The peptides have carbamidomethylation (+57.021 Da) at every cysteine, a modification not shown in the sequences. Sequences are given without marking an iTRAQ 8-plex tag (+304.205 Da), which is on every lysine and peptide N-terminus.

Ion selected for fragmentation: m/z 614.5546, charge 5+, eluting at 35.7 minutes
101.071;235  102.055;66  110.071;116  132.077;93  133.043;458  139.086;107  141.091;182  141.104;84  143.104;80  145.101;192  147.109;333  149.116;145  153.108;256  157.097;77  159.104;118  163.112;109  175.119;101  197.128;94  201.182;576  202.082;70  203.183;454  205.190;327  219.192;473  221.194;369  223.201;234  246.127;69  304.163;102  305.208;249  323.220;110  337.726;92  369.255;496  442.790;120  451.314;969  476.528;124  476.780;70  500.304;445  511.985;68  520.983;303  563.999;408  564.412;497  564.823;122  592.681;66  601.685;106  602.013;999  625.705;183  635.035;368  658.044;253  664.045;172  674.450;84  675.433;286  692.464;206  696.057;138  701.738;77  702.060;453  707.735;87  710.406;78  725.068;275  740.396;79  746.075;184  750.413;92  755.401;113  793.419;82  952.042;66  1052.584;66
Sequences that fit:
* KFDEKENVSNCIQLK (very high, 99%)
Elemental formula: C107[13C]28H226N34[15N]4O39S | Calculated mass: 3067.7411 Da | Precursor mass error: -1.5 ppm | Matched intensity: 46% | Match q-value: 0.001
What each peak is: 602.01 = b7^3 | 451.31 = y1 | 369.26 = b1^2 | 133.04 = C(cam) immonium | 702.06 = b10^3 | 500.30 = b3^2 | 564.00 = b6^3 | 635.04 = b8^3 | 520.98 = b5^3 | 675.43 = y3-17 | 305.21 = intact tag | 101.07 = Q immonium | 664.05 = b9^3 | 564.82 = b4^2 | 442.79 = b2^2 | 755.40 = b11^3 | 202.08 = internal SN | 1052.58 = b10^2 | 952.04 = b8^2 | 102.06 = E immonium

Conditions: The specimen is from Capra hircus. Recorded for this sample: strain: Anhui white goat; material: ovary; itraq mix: prepubertal and pubertal ovaries. The protease used was trypsin. Spectrometer: Q Exactive HF.